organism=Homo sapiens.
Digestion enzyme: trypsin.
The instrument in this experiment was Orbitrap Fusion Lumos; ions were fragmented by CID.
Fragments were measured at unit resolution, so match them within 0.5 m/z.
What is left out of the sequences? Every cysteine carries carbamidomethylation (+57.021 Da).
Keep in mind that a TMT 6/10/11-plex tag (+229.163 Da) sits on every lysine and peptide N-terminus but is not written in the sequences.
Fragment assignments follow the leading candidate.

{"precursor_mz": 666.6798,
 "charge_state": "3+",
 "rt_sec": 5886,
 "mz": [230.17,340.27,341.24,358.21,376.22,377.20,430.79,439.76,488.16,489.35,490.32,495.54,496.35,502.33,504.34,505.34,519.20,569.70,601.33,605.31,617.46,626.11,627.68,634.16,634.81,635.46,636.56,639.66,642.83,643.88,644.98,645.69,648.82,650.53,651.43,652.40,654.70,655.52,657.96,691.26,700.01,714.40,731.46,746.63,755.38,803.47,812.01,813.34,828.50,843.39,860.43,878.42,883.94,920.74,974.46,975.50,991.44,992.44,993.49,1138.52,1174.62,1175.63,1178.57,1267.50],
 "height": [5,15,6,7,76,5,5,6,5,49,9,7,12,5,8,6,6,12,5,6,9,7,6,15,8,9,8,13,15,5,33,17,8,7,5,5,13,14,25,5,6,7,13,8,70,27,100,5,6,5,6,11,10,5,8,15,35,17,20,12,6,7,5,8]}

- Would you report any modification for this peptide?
  Yes, as follows: oxidation on M2.

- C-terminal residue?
  K = lysine.

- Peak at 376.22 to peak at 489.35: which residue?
  That is a gap of 113.13, so it matches leucine or isoleucine (L/I) (residue mass 113.08).

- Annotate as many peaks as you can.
  y1: 376.22
y2: 489.35
y3: 617.46
y4: 731.46
y5++: 430.79
y6++: 504.34
b5: 878.42
b6: 991.44
b6++: 496.35
b7: 1138.52
b7++: 569.70
b8: 1267.50
b9++: 691.26
b10++: 755.38
b11++: 812.01
y1-H2O: 358.21
y4-NH3: 714.40
b6-NH3: 974.46
b3 or b8++: 634.16
y1 isotope: 377.20
y2 isotope: 490.32
b6 isotope: 992.44

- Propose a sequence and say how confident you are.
  EM(ox)QEDIFENQLK
Conf.: 99%